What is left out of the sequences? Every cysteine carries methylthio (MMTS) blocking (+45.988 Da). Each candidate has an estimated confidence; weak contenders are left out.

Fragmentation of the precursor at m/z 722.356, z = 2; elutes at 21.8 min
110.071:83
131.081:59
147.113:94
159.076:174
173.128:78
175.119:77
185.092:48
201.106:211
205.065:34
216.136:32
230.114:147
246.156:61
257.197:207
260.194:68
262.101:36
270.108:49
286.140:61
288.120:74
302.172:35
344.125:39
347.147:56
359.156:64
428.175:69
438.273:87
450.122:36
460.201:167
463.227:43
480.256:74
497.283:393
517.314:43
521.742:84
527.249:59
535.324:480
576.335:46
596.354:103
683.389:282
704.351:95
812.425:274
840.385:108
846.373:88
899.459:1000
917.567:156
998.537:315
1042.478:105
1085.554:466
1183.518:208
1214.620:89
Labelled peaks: 175.119: y1 | 497.283: y5 | 596.354: y6 | 683.389: y7 | 812.425: y8 | 899.459: y9 | 998.537: y10 | 1085.554: y11 | 159.076: b2 | 230.114: b3 | 359.156: b4 | 480.256: y5-NH3 | 428.175: b5-H2O | 527.249: b6-H2O | 131.081: a2 | 270.108: internal-AES-H2O | 288.120: internal-AES
Proposed sequence: SAAESVSESVPAGPR
Certainty: 99%
Formula: C59H98N18O24 | Theoretical neutral mass: 1442.7001 Da | Intensity explained: 55% | Observed mass: 1442.697 Da | Order not shown by the fragments: S1-A2, P11-P14

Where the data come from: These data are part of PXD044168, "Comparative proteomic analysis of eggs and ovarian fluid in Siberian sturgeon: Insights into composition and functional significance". Material from Acipenser baerii was analysed. The protein sample was treated with trypsin for digestion. MS/MS acquired on Orbitrap Exploris 480.